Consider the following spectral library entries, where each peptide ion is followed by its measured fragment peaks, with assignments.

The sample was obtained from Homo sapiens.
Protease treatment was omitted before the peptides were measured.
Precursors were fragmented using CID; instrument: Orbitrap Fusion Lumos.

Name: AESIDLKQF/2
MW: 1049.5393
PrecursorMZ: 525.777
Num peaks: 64
151.078 280
151.091 235
166.086 240 y1
173.092 174 a2
178.261 681
201.087 357 b2
202.107 343
276.134 166 y2-H2O
284.186 150
284.683 195
295.166 200
325.721 331
375.767 160
383.192 210 b4-H2O
384.735 282
416.733 154 y7-H2O 2+
422.240 430 y3
425.774 687
439.632 143
439.966 161
459.752 161
471.757 153
474.510 222
475.293 248
483.222 170
485.288 231
489.820 263
489.986 681
490.152 529
490.319 479
497.317 177
502.738 161
502.776 205
503.271 189
507.380 208
507.731 528
508.182 152
508.232 547
509.112 154
535.321 280 y4
567.366 147
573.702 160
574.310 244
576.370 188
585.373 291
611.304 154 b6-H2O
629.315 153 b6
642.913 158
643.164 166
643.414 173
650.351 681 y5
685.391 192
699.406 137
702.370 152
722.877 170
751.351 193
755.434 261
757.408 267 b7
763.435 254 y6
768.464 164
831.464 139
850.467 999 y7
885.472 607 b8
968.568 139
ID confidence: 99%

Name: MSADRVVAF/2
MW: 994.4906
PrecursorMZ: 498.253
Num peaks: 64
151.082 23
166.086 146 y1
176.107 69
178.255 28
178.265 34
182.081 14
184.170 72
187.108 22
191.085 15 a2
215.102 12
216.123 49
219.080 32 b2
237.123 220 y2
258.144 21
279.122 13
284.683 29
291.193 17
322.165 13
336.191 24 y3
340.175 188
358.186 65
366.197 14
377.714 32
380.207 116 y7-H2O 2+
391.743 200
398.217 999
401.715 112
405.143 16 b4
406.708 43 b8-H2O 2+
415.713 108 b8 2+
418.738 49
453.200 22
466.252 22
470.308 44
475.251 28
478.588 25
480.249 27
480.293 13
551.338 13
561.244 12 b5
583.794 60
591.359 22 y5
632.281 12
639.779 20
640.335 118
654.356 41
660.313 87 b6
665.359 35
666.361 52
682.367 17
699.410 55
700.382 27
706.389 41 y6
731.348 31
736.400 22
737.402 68
741.372 15 b7-H2O
759.381 547 b7
777.425 145 y7
813.466 20
830.419 343 b8
836.469 31
864.457 72 y8
878.417 14
ID confidence: 99%

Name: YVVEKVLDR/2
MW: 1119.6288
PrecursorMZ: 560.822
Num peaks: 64
151.082 113
175.119 155 y1
178.259 302
190.123 46
201.123 50 int. VE-CO
229.119 92 int. VE
235.144 612 a2
240.134 45
254.161 94
263.139 341 b2
272.172 51
290.146 63 y2
293.113 51
300.155 41
308.171 55
315.700 81 y5 2+
317.185 49
362.207 84 b3
371.216 66 y6-H2O 2+
392.181 61
394.310 189
396.236 58
403.230 295 y3
414.246 131
428.216 46
429.217 96
429.756 832 y7 2+
447.235 52
463.255 46 a4
477.709 38
479.290 165 y8 2+
491.251 96 b4
494.260 48
494.706 46
502.298 607 y4
513.273 50
529.269 49
529.605 42
542.235 53
542.291 97
543.239 57
544.289 81
589.312 106
590.316 162
619.346 42 b5
621.350 45
621.685 55
630.394 649 y5
676.363 63
702.351 52
718.416 137 b6
737.363 52
737.874 68
741.425 41 y6-H2O
742.416 48 y6-NH3
745.867 45
746.363 48
759.436 658 y6
827.315 64
828.302 84
831.495 59 b7
858.505 999 y7
946.525 312 b8
955.331 47
ID confidence: 99%